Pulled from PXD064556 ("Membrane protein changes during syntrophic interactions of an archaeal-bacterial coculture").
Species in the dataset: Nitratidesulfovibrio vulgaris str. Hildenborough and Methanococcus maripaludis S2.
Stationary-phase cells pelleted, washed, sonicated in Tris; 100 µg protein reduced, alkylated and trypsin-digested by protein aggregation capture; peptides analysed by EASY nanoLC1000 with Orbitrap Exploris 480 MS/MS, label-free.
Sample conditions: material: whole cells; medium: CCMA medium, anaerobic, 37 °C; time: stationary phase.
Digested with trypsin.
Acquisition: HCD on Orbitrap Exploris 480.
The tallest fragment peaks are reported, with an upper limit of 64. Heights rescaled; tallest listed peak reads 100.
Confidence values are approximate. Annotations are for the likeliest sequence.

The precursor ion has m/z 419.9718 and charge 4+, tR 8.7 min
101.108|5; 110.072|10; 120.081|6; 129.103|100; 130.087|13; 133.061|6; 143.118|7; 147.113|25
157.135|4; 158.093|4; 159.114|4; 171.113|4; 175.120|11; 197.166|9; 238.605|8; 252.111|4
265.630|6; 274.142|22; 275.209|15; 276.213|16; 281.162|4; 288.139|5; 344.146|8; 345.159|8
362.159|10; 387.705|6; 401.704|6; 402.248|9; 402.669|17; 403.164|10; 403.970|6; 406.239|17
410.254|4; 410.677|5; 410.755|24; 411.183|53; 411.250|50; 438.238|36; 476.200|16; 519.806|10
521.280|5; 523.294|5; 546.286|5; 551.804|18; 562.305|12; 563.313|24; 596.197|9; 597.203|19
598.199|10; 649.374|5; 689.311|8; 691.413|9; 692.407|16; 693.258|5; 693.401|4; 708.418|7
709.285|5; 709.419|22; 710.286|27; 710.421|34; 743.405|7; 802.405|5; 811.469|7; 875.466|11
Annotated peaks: 147.113 -> y1 +K; 521.280 -> y4 +M[Oxidation]NL; 649.374 -> y5 +K; 875.466 -> y7 +PE; 438.238 -> y7 2+; 523.294 -> y9 2+ +GL; 551.804 -> y10 2+ +G; 362.159 -> b3 +SHH; 476.200 -> b4 +N; 238.605 -> b4 2+; 288.139 -> b5 2+ +V; 689.311 -> b7 +GG; 345.159 -> b7 2+; 802.405 -> b8 +L; 401.704 -> b8 2+; 129.103 -> y1-H2O; 130.087 -> y1-NH3; 811.469 -> y7-CH4SO; 406.239 -> y7-CH4SO 2+; 519.806 -> y10-CH4SO 2+; 344.146 -> b3-H2O; 403.970 -> prec-CH4SO 4+; 101.108 -> Imm-K; 110.072 -> Imm-H
Possible identities:
  SHHNVGGLPEKM[Oxidation]NLK, near certain
Formula: C71H117N23O22S | Explained intensity: 40% | Bond coverage: 9 of 14 | Protein match: GMP synthase [glutamine-hydrolyzing] (guaA, Q72D86) | Location: 347-361 | Precursor neutral mass: 1675.858 Da